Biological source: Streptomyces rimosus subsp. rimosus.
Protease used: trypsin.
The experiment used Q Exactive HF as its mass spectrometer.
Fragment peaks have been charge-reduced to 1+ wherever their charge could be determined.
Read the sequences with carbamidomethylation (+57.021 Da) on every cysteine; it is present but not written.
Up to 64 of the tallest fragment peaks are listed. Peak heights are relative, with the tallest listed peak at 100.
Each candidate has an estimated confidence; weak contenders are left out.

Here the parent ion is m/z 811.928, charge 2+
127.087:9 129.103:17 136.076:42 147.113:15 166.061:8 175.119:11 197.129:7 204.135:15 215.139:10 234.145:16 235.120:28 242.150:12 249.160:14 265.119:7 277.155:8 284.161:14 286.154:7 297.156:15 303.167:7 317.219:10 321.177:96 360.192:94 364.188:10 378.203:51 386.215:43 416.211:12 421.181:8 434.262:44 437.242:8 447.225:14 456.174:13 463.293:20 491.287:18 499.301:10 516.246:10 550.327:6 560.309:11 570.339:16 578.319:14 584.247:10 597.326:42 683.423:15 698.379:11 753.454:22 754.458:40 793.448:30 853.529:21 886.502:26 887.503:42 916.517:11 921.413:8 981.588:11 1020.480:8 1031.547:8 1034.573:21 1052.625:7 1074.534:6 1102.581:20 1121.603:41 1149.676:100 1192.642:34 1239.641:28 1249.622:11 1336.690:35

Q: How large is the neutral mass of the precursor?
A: 1621.841 Da, calculated as (m/z − 1.00728) × 2.

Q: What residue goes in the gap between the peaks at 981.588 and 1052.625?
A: It works out to 71.037, which fits alanine (A) (residue mass 71.037).

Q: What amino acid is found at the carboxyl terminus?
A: Arginine [R].

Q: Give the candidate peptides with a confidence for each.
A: EADGTPAQVALALPGGR - 99%

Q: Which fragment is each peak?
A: 1149.676 y12, 386.215 y4, 754.458 y8, 853.529 y9, 570.339 y6, 683.423 y7, 297.156 int PAQ, 456.174 b5-H2O, 981.588 y10, 175.119 y1, 499.301 y5, 1052.625 y11

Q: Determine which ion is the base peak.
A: That peak, m/z 1149.676, is y12: the last 12 residues (PAQVALALPGGR), charge 1+.

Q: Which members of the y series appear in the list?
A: y1, y4, y5, y6, y7, y8, y9, y10, y11 and y12.

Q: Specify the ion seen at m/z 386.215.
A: The ion y4 gives the peak at m/z 386.215; it corresponds to the last 4 residues (PGGR), charge 1+.

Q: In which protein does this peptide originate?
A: glycogen phosphorylase (malP, A0ABY3YXX4), residues 191 to 207.